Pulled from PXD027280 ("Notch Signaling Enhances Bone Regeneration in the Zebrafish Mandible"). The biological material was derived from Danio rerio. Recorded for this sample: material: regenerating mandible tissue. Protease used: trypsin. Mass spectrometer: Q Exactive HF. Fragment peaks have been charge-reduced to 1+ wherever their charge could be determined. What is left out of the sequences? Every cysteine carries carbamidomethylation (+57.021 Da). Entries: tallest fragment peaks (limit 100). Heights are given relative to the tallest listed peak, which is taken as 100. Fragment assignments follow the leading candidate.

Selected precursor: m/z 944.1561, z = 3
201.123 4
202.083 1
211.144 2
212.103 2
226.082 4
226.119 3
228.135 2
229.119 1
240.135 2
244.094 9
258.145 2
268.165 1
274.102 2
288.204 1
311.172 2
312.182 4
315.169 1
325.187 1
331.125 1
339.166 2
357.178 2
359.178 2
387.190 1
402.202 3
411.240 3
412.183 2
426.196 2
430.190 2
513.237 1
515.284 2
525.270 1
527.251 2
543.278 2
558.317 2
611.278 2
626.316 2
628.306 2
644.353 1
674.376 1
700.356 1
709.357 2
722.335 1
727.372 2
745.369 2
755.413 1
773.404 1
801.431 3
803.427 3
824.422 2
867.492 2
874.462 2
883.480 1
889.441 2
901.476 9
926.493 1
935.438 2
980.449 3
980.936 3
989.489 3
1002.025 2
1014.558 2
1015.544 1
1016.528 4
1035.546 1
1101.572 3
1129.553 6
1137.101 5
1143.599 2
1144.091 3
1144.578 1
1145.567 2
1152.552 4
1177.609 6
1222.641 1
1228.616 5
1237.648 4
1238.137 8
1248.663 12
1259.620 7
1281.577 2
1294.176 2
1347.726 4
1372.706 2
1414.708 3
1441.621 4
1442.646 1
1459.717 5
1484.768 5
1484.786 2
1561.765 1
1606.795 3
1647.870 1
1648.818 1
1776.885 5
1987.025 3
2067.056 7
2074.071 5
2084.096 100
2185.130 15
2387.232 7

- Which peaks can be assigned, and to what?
  - y_2 +LR, 288.204
- y_6, 773.404
- y_7 +Q, 901.476
- y_8 +L, 1014.558
- y_9 +Y, 1177.609
- y_10 +A, 1248.663
- y_11 +V, 1347.726
- y_11 2+, 674.376
- y_12 +H, 1484.786
- y_13 +Y, 1647.870
- y_13 2+, 824.422
- y_14 +E, 1776.885
- y_16 2+ +LL, 1002.025
- y_17 +A, 2074.071
- y_18 2+ +Q, 1101.572
- y_19 2+ +A, 1137.101
- y_20 +N, 2387.232
- y_21 2+ +S, 1237.648
- y_22 2+ +I, 1294.176
- b_2 +EN, 244.094
- b_3 +I, 357.178
- y_6-H2O, 755.413
- y_7-H2O, 883.480
- y_18-NH3, 2185.130
- y_21-H2O 2+, 1228.616
- b_2-H2O, 226.082
- b_3-H2O, 339.166
- b_4-H2O, 426.196
- b_6-H2O, 611.278
- internal NIS, 315.169

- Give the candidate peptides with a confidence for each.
  ENISNAQALLEYHVAYLQEVEQLR (prob. 0.90)

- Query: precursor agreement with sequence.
  Calc. m/z 944.1505, error +5.9 ppm.